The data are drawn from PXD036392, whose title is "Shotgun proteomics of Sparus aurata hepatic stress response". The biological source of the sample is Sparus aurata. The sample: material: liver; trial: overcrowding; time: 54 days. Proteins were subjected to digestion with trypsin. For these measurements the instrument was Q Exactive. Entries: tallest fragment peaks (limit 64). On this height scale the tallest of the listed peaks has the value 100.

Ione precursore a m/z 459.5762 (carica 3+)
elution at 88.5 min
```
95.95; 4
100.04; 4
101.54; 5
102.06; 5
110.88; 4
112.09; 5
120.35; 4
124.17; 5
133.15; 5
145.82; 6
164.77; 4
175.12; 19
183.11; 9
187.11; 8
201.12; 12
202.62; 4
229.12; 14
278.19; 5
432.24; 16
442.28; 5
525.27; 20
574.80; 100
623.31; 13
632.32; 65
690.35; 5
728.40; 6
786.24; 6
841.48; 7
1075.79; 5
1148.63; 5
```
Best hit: IDVGEIGPQALSR + a sodium ion in place of a proton (+21.982 Da) (site open) [0.90]
Peaks accounted for: 112.09 = immonium R-NH3; 175.12 = y1; 201.12 = a2; 229.12 = b2; 525.27 = y10++; 574.80 = y11++; 623.31 = y12-H2O++; 632.32 = y12++; 728.40 = y7; 841.48 = y8